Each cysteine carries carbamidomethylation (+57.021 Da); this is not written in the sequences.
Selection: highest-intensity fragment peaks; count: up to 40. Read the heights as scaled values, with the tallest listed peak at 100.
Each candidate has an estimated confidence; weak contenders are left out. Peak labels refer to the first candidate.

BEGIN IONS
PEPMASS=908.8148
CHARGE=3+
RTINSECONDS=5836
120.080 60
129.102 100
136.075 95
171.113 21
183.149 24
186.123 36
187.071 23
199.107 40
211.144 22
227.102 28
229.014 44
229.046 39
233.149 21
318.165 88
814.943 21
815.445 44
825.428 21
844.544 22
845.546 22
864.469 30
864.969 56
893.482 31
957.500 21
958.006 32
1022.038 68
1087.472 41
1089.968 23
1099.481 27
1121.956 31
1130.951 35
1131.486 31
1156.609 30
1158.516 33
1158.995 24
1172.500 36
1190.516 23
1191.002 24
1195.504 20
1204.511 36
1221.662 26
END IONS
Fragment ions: 233.15 y2, 844.54 b7, 814.94 b14++, 864.47 b15++, 957.50 b17++, 1156.61 b21-NH3++, 120.08 imm. F, 136.08 imm. Y, 845.55 b7 isotope, 864.97 b15++ isotope, 958.01 b17++ isotope
Interpretation: KFSIRLVPNM(ox)TPEVVGEQVTSYLT (uncertain, 60%)

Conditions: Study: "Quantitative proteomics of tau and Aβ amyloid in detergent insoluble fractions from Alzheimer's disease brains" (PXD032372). The sample is from Homo sapiens. Sample conditions: material: frontal cortex; clinical group: Alzheimer's disease. Cleaved with Lys-N. MS/MS on Orbitrap Eclipse, fragmentation by HCD.